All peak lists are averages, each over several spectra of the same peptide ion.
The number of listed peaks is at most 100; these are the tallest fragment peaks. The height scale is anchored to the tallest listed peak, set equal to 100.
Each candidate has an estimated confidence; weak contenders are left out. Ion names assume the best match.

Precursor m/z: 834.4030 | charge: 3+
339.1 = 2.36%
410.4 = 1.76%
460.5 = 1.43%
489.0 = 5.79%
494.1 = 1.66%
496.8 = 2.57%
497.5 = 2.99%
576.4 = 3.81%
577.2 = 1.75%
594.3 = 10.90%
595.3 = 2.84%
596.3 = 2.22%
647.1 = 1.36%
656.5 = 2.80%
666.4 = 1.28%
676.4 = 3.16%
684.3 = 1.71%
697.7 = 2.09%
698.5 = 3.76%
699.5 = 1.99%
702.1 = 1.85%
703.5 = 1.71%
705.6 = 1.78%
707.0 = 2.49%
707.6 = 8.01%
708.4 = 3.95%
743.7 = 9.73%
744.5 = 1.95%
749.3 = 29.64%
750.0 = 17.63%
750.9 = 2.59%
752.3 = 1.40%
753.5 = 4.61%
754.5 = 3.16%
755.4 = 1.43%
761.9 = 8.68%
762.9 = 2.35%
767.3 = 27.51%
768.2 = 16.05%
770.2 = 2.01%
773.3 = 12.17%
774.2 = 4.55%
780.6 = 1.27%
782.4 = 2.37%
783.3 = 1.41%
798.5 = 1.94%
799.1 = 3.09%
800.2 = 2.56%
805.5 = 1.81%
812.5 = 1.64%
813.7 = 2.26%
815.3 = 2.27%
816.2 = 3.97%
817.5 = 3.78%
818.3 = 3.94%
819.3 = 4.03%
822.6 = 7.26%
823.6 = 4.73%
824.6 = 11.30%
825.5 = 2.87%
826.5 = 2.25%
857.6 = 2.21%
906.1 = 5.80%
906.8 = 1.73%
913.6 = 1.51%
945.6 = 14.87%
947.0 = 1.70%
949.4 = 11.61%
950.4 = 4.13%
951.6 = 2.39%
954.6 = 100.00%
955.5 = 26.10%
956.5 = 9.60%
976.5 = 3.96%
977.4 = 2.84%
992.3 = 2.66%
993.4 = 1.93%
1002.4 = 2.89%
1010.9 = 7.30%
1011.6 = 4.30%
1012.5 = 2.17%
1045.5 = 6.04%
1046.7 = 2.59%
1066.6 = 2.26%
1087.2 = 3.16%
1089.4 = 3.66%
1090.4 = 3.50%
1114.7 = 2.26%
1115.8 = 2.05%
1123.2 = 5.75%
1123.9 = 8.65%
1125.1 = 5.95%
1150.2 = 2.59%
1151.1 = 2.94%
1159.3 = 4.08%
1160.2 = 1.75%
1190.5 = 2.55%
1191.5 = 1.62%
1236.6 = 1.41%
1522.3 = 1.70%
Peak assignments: 676.4 y6 | 1089.4 y9 +SYY | 1190.5 y10 +T | 906.1 y16^2 | 954.6 y17^2 +P | 1010.9 y18^2 +L | 1123.9 y20^2 +PQ | 1159.3 y21^2 +A | 773.3 y21^3 | 594.3 b6 | 707.0 b14^2 | 945.6 y17-18^2 | 767.3 y21-18^3 | 576.4 b6-18 | 595.3 b6 13C | 1191.5 y10 13C
Sequence: SPAPQLPPPSDSHTSYYSESVVR
Estimated confidence: 99%
Modifications: none; Monoisotopic mass: 2500.1870 Da; Bond coverage: 8 of 22; Order not fixed by the main ion series: S1-P2, P4-Q5, P8-H13, S15-Y17, S18-R23

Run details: The specimen is from Rattus norvegicus. The fragmentation method was CID. The fragment scans are low resolution (about ±0.5 m/z).